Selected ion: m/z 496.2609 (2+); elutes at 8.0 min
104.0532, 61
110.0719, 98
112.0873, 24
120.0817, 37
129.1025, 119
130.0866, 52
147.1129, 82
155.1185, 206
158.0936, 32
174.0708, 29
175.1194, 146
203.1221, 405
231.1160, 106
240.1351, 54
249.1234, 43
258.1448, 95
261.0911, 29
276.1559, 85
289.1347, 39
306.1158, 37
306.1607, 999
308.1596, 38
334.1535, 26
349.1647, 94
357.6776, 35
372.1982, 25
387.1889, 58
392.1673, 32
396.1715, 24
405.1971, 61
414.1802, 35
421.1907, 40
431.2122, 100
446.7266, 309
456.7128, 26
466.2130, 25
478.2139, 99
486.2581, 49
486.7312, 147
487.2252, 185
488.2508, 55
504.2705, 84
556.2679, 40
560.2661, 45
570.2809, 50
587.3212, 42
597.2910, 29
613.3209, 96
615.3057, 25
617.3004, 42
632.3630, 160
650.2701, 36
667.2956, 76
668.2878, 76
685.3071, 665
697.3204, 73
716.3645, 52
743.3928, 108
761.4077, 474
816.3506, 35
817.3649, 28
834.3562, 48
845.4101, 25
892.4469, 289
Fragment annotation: 147.11: y1; 276.16: y2; 405.20: y3; 504.27: y4; 632.36: y5; 761.41: y6; 892.45: y7; 446.73: y7²⁺; 231.12: b2; 488.25: b4; 587.32: b5; 716.36: b6; 845.41: b7; 129.10: y1-H2O; 130.09: y1-NH3; 258.14: y2-H2O; 387.19: y3-H2O; 486.26: y4-H2O; 743.39: y6-H2O; 372.20: y6-H2O²⁺; 203.12: a2; 104.05: M immonium
Peptide call: VMEKVEEK
Match confidence: very strong, 99%
PTMs: none
Molecular formula: C42H74N10O15S
Monoisotopic mass: 990.5056 Da
Precursor error: +1.7 ppm
Cleavages seen: 7 of 7
Protein: Uncharacterized protein (SAMN02745219_00373, A0A1M6BB56)
Precursor neutral mass: 990.507 Da
Order taken from the database: none

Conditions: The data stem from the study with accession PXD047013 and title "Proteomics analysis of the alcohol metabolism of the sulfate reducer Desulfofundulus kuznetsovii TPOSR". The biological source of the sample is Desulfofundulus sp. TPOSR. Sample details: strain: TPOSR (DSM 110707); genome: GCF_011393055.1; material: cells; treatment: lactate (20 mM) as electron donor; time: mid-exponential phase. The proteins were cleaved with trypsin. Precursors were fragmented using HCD; instrument: Orbitrap Exploris 480.